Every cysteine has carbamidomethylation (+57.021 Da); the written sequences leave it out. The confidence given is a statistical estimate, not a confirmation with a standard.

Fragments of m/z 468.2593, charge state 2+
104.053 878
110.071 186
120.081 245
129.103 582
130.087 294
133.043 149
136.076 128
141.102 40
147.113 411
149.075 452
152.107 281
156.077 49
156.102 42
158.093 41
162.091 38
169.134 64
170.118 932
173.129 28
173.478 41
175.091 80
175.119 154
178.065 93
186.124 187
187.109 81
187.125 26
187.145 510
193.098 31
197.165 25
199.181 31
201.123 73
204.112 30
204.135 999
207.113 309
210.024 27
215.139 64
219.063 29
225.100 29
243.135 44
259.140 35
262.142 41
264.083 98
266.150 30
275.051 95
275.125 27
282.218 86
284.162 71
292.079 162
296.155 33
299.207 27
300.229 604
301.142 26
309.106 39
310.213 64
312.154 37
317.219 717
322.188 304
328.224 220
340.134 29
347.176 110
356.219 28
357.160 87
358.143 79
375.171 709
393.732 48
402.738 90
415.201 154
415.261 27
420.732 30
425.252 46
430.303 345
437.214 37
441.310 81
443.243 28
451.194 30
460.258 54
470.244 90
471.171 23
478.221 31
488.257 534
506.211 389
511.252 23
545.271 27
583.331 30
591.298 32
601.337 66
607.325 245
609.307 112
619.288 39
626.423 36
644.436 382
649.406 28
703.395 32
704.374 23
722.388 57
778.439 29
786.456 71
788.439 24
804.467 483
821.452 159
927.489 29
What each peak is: [(104.053, "immonium M"), (129.103, "y1-H2O"), (130.087, "y1-NH3"), (133.043, "immonium C(cam)"), (147.113, "y1"), (186.124, "y2-H2O"), (187.109, "y2-NH3"), (204.135, "y2"), (264.083, "a2"), (292.079, "b2"), (299.207, "y3-H2O"), (317.219, "y3"), (402.738, "y6(2+)"), (430.303, "y4"), (441.310, "K[+86.0368]IL internal"), (478.221, "a3"), (488.257, "CK[+86.0368]I internal"), (506.211, "b3"), (601.337, "CK[+86.0368]IL internal"), (644.436, "y5"), (804.467, "y6")]
Leading candidate: MCK[+86.0368]ILGK
Chance of being right: 0.90
Intensity explained: 45%
Cleavages seen: 6 of 6
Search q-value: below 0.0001
Stretches of unproven order: none

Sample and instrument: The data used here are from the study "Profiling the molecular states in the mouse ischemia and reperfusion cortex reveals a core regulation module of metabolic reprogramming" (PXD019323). Taxonomy: Mus musculus. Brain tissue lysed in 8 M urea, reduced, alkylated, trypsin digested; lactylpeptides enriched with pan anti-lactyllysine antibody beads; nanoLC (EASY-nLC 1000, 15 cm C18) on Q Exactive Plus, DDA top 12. The peptides result from digestion with trypsin. The mass spectrometer used was Q Exactive Plus, with HCD as the fragmentation method.